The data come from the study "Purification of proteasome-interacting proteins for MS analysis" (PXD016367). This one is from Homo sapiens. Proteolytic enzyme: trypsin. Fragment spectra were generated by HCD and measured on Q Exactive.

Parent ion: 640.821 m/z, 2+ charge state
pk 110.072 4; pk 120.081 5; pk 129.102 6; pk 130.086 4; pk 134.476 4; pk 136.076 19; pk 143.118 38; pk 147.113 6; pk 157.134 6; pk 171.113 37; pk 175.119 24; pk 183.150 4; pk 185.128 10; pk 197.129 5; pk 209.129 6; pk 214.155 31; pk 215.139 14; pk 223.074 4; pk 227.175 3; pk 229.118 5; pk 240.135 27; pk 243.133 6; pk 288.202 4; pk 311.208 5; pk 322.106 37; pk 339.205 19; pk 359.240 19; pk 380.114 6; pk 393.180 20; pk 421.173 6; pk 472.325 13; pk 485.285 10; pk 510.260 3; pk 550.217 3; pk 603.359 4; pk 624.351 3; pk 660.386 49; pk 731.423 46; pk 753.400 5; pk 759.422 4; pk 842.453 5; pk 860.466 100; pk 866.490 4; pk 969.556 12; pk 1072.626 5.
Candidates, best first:
1. AVC[Trioxidation]VEAGMIALR | very likely, 90%
Modified residues: trioxidation on C3
Elemental formula: C52H93N15O18S2
Monoisotopic mass: 1279.6264 Da
Share of listed intensity explained: 67%
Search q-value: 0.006
Protein match: 26S proteasome regulatory subunit 6A (PSMC3, P17980)
Neutral mass: 1279.627 Da
Stretches of unproven order: A1-V2
What each peak is: y8+ (860.466), y6+ (660.386), y7+ (731.423), a2+ (143.118), b2+ (171.113), b3+ (322.106), y1+ (175.119), a4+ (393.180), y3+ (359.240), y4+ (472.325), IA internal (185.128), C[Trioxidation]VE internal (380.114), IA-CO internal (157.134), b4+ (421.173), y8-H2O+ (842.453), VE internal (229.118), y2+ (288.202), y5+ (603.359), b5+ (550.217)